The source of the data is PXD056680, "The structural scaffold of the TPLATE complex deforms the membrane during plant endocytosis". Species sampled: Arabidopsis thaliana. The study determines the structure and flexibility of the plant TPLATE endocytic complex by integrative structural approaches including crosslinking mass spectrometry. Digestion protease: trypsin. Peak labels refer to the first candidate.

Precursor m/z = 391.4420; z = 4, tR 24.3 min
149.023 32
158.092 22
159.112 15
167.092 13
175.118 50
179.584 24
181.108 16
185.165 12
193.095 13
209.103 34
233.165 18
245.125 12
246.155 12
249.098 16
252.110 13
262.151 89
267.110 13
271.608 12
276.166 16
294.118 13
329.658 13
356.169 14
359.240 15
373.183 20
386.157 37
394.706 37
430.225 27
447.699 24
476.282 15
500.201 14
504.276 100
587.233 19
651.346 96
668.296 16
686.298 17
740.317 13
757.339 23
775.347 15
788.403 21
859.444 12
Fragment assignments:
504.276  y4
651.346  y5
262.151  y2
175.118  y1
394.706  y6 2+
386.157  b3-H2O
209.103  int AH
430.225  y7 2+
447.699  b8-H2O 2+
757.339  b7-H2O
158.092  y1-NH3
788.403  y6
373.183  y3-H2O
587.233  b5-H2O
686.298  b6-H2O
181.108  int AH-CO
249.098  b2-H2O
775.347  b7
356.169  int AHF
500.201  b4-H2O
294.118  b5-H2O 2+
252.110  int HN
267.110  b2
859.444  y7
245.125  y2-NH3
Leading candidate: EHHNSVAHFLESR - confident
Mods: none
Mass error: +0.2 ppm
Share of listed intensity explained: 76%
Bonds covered: 7 of 12
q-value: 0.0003
Neutral mass: 1561.739 Da
Order not fixed by the main ion series: E1-H2, H3-V6, L10-E11